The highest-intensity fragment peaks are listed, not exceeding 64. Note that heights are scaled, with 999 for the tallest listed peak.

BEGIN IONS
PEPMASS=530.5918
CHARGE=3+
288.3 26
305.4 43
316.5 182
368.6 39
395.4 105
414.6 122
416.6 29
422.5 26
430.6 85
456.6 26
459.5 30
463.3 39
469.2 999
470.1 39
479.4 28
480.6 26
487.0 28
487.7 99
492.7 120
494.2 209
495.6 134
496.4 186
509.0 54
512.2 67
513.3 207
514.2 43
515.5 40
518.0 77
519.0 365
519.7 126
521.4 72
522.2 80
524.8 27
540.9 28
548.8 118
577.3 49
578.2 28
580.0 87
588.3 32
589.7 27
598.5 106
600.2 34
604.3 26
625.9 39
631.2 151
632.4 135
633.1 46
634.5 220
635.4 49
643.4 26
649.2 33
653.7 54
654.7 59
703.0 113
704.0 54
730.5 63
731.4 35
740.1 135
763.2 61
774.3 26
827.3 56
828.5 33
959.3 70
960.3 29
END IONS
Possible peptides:
#1 NAHNYYPVHVYGR: near certain
Chemical formula: C73H100N22O19 | Theoretical neutral mass: 1588.7535 Da | Error: +0.0 ppm | Bonds covered: 10 of 12 | Residues the ladder does not order: Y11-R13
Marked peaks:
y4	494.2
y5	631.2
y6	730.5
y7	827.3
y7(2+)	414.6
y8(2+)	495.6
y9(2+)	577.3
y10(2+)	634.5
y11(2+)	703.0
y11(3+)	469.2
y12(3+)	492.7
b5	600.2
b6	763.2
b7(2+)	430.6
b8	959.3
b9(2+)	548.8
b10(2+)	598.5
y6 13C	731.4
y7 13C	828.5
b8 13C	960.3

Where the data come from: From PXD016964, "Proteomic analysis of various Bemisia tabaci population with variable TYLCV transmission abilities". In terms of species, the sample is from Bemisia tabaci. Experimental condition: material: whole adult insects; medium: cotton seedlings. Enzyme: trypsin. For these measurements the instrument was LTQ Orbitrap Velos. Expect fragment mass errors of up to 0.5 m/z.